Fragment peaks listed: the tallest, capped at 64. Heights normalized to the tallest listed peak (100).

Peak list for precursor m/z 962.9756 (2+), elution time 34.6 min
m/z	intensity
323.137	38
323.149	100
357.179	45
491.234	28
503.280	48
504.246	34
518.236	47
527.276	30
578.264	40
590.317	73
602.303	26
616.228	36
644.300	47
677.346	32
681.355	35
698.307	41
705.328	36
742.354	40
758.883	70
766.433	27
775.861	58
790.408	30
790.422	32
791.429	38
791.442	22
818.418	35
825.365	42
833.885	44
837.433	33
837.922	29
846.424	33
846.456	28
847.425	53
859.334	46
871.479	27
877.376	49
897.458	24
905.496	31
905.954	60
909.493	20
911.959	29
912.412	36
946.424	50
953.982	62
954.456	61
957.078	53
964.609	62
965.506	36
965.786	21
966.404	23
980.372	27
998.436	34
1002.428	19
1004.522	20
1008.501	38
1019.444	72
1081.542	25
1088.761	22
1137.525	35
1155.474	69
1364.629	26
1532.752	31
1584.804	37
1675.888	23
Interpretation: NHAVSSHIASMLSSQDLK
Est. probability: 98%
PTMs: none; Molecular formula: C80H133N25O28S; Theoretical neutral mass: 1923.9473 Da; Precursor mass error: -5.5 ppm; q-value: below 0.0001; Protein match: E3 ubiquitin-protein ligase TRIP12 (TRIP12, Q14669); Residues: 880-897; Species: Homo sapiens; Precursor neutral mass: 1923.937 Da; Order not shown by the fragments: V4-I8, S10-M11, D16-K18
Identified fragments:
323.137	38	none
323.149	100	b3
357.179	45	int(QDL)
491.234	28	b5-H2O
503.280	48	y4
504.246	34	none
518.236	47	none
527.276	30	none
578.264	40	b6-H2O
590.317	73	y5
602.303	26	none
616.228	36	none
644.300	47	none
677.346	32	y6
681.355	35	none
698.307	41	none
705.328	36	none
742.354	40	none
758.883	70	none
766.433	27	none
775.861	58	b15²⁺
790.408	30	none
790.422	32	y7
791.429	38	none
791.442	22	none
818.418	35	none
825.365	42	none
833.885	44	none
837.433	33	y16²⁺
837.922	29	none
846.424	33	b8
846.456	28	none
847.425	53	none
859.334	46	none
871.479	27	none
877.376	49	none
897.458	24	y17-NH3²⁺
905.496	31	none
905.954	60	y17²⁺
909.493	20	none
911.959	29	none
912.412	36	none
946.424	50	none
953.982	62	prec-H2O²⁺
954.456	61	prec-NH3²⁺
957.078	53	none
964.609	62	none
965.506	36	none
965.786	21	none
966.404	23	none
980.372	27	none
998.436	34	none
1002.428	19	none
1004.522	20	none
1008.501	38	y9
1019.444	72	none
1081.542	25	none
1088.761	22	none
1137.525	35	none
1155.474	69	none
1364.629	26	none
1532.752	31	b15-H2O
1584.804	37	y15-H2O
1675.888	23	none

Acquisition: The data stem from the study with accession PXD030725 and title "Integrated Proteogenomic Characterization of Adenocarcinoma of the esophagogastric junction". Sample: Homo sapiens. The digestion used trypsin. For these measurements the instrument was autoflex.